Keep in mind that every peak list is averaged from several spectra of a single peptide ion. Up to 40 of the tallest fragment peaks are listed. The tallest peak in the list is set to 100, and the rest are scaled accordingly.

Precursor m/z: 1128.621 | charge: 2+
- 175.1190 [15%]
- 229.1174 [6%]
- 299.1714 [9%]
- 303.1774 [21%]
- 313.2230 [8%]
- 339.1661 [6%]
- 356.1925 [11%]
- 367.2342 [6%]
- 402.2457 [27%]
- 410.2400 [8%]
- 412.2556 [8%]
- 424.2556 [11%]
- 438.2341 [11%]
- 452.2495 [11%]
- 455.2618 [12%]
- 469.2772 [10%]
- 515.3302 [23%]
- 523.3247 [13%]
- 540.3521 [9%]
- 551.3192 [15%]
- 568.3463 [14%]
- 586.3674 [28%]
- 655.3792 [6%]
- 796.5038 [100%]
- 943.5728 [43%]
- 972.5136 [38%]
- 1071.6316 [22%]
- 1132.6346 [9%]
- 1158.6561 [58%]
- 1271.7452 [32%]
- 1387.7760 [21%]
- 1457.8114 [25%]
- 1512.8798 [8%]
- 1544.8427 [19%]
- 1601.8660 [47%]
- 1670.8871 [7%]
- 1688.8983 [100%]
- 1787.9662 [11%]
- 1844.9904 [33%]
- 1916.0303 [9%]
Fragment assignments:
ion	m/z
y(1)	175.1190
int. DL	229.1174
int. NLA	299.1714
y(2)	303.1774
a(3)	313.2230
int. NLAG	356.1925
y(3)	402.2457
b(4)	412.2556
b(5)-NH3	452.2495
b(5)	469.2772
y(4)	515.3302
a(6)	540.3521
b(6)-NH3	551.3192
b(6)	568.3463
y(5)	586.3674
b(7)	655.3792
y(7)	796.5038
y(8)	943.5728
y(9)	1071.6316
y(10)	1158.6561
y(11)	1271.7452
y(13)	1457.8114
y(14)	1544.8427
y(15)	1601.8660
b(17)	1670.8871
y(16)	1688.8983
y(17)	1787.9662
y(18)	1844.9904
y(19)	1916.0303
Possible sequences:
1. LNLAGVSGSADLSQFPIALVQR (near certain)
Theoretical neutral mass: 2255.2274 Da
Residues the ladder does not order: L1-L3, A10-D11, P16-I17

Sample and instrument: The origin of the sample is Escherichia coli. Fragmentation was done with HCD.